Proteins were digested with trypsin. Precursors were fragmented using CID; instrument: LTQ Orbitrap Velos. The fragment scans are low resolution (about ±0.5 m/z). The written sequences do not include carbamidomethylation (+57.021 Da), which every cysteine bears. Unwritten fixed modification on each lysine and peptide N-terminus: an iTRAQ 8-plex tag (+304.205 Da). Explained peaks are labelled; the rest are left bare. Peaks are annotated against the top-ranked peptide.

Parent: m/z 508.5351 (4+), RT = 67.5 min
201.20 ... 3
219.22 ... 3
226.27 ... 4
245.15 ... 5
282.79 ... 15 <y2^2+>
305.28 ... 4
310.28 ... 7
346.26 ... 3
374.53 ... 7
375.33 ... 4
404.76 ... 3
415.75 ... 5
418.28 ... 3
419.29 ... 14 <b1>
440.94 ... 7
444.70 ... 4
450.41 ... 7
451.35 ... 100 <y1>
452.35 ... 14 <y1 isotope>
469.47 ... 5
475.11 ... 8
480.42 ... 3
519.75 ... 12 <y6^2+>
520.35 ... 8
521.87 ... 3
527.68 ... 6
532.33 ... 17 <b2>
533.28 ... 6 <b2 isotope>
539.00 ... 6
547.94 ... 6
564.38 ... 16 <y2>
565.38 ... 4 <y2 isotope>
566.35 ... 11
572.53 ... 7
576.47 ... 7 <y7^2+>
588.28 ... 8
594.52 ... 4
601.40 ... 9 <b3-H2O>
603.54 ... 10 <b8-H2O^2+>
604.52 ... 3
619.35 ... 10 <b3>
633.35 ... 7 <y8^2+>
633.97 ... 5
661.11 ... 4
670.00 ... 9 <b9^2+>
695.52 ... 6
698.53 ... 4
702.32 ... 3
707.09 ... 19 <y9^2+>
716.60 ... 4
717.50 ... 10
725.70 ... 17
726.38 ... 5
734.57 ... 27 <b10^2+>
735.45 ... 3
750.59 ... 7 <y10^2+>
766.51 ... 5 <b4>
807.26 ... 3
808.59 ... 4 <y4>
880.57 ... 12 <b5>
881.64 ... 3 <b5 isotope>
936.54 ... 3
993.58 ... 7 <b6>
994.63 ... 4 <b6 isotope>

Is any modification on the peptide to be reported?
None to report.

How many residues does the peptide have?
12 residues in total.

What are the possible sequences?
- NLSFNITEDELK - 99%

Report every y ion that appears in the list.
y1, y2, y4, y6, y7, y8, y9 and y10.

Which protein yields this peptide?
Nucleolin (Ncl, P13383, Rattus norvegicus), residues 403 to 414; it is shared, with other genes numbering 1.